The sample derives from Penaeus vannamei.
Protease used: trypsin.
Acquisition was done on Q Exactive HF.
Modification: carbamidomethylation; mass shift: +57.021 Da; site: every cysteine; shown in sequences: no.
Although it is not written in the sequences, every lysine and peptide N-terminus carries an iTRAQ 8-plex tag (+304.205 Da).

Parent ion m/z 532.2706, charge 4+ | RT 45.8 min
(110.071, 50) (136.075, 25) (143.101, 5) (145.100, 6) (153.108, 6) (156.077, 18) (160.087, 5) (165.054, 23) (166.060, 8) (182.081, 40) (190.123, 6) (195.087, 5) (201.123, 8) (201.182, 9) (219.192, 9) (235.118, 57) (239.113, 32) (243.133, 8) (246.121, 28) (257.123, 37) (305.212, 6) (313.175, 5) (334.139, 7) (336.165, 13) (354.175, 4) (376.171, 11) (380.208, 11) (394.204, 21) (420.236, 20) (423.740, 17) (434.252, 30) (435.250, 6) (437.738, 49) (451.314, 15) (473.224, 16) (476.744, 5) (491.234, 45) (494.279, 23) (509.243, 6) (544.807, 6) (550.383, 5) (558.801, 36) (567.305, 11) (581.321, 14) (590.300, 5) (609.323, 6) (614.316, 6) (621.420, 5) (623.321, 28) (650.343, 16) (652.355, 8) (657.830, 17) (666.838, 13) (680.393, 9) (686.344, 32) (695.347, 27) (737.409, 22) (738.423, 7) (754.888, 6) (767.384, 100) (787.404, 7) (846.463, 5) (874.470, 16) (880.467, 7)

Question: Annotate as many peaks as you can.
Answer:
- 110.071: immonium H
- 156.077: y1
- 195.087: int. GH
- 235.118: int. PH
- 239.113: y2-H2O
- 243.133: int. LE
- 246.121: y4++
- 257.123: y2
- 305.212: whole tag
- 336.165: int. PHT
- 376.171: y3-H2O
- 420.236: b1
- 437.738: b5++
- 473.224: y4-H2O
- 491.234: y4
- 494.279: b6++
- 558.801: b7++
- 567.305: b2
- 590.300: y5
- 614.316: b8-H2O++
- 623.321: b8++
- 657.830: b9-H2O++
- 666.838: b9++
- 680.393: b3
- 686.344: b10-H2O++
- 695.347: b10++
- 737.409: b4
- 874.470: b5

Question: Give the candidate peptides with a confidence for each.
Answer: DFIGHLEESGFVPHTH (99%)

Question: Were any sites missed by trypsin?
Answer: There are none.

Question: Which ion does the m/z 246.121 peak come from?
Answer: The peak at m/z 246.121 is the ion y4++, which here means the last 4 residues (PHTH), charge 2+.

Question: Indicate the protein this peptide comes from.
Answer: Transmembrane 9 superfamily member (C7M84_015970, A0A3R7LXS3), residues 143 to 158.